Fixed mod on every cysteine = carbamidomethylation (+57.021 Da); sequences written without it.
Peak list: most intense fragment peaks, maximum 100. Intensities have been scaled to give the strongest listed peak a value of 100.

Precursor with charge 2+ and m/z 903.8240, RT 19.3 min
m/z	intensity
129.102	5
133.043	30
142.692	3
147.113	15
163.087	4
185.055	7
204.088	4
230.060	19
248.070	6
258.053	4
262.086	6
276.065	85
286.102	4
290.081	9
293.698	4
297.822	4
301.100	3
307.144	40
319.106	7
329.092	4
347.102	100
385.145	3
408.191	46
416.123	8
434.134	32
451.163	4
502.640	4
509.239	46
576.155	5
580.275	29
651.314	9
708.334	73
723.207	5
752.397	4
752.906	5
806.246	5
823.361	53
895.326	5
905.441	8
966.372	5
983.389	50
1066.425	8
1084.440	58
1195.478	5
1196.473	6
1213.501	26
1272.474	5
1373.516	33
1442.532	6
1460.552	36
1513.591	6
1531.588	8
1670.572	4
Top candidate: CDASCETCN[+0.9840]GAATTCK - 0.98
Modified residues: deamidation on N9; Chemical formula: C65H107N21O31S4; Calculated mass: 1805.6325 Da; Precursor mass error: +0.5 ppm; Bonds covered: 13 of 15; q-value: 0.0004; Precursor neutral mass: 1805.633 Da; Order not shown by the fragments: C1-D2, C5-E6
Fragment matches: 147.113: y(1); 307.144: y(2); 408.191: y(3); 509.239: y(4); 580.275: y(5); 651.314: y(6); 708.334: y(7); 823.361: y(8); 983.389: y(9); 1084.440: y(10); 1373.516: y(12); 1460.552: y(13); 1531.588: y(14); 276.065: b(2); 347.102: b(3); 434.134: b(4); 723.207: b(6); 129.102: y(1)-18; 966.372: y(9)-17; 1066.425: y(10)-18; 1195.478: y(11)-18; 1442.532: y(13)-18; 258.053: b(2)-18; 329.092: b(3)-18; 416.123: b(4)-18; 576.155: b(5)-18; 806.246: b(7)-18; 133.043: a(1); 248.070: a(2); 319.106: a(3); 262.086: internal-TC; 290.081: internal-CE; 1196.473: y(11)-18 isotope

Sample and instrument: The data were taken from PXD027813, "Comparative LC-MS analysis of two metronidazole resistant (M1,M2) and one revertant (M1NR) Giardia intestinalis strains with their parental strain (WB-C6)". This one is from Giardia lamblia ATCC 50803. The digesting enzyme was trypsin. Recorded with HCD fragmentation (instrument: Q Exactive Plus).